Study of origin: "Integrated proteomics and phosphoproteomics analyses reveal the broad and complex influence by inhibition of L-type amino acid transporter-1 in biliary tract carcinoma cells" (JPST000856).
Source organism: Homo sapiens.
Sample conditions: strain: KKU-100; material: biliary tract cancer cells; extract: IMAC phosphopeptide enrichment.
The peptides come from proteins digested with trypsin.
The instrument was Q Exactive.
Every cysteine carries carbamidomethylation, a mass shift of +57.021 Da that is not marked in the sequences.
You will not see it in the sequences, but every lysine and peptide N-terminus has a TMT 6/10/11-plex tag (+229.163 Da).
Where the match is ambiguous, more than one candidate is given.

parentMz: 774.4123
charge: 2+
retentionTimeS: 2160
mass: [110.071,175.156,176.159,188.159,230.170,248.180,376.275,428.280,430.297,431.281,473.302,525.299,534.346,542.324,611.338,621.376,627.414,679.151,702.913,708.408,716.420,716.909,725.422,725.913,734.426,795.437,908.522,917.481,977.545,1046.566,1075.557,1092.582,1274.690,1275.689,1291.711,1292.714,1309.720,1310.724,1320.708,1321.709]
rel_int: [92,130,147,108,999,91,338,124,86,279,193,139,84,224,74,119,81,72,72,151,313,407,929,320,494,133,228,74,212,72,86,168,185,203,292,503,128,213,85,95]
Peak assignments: 230.170 is intact tag, 376.275 is y1, 473.302 is b2, 534.346 is y3, 542.324 is b3-98, 621.376 is y4, 708.408 is y5, 725.422 is prec-98^2+, 795.437 is y6, 908.522 is y7, 977.545 is y8-98
ID: SRS[+79.9663]LSSSGTK [95%]
PTMs: phosphorylation on S3; Elemental formula: C55[13C]8H113N16[15N]2O24P; Calculated monoisotopic mass: 1546.8122 Da; Error: -1.4 ppm; Matched intensity: 41%; Backbone bonds with an ion: 7 of 9; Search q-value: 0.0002; Taxon: Homo sapiens; Measured neutral mass: 1546.810 Da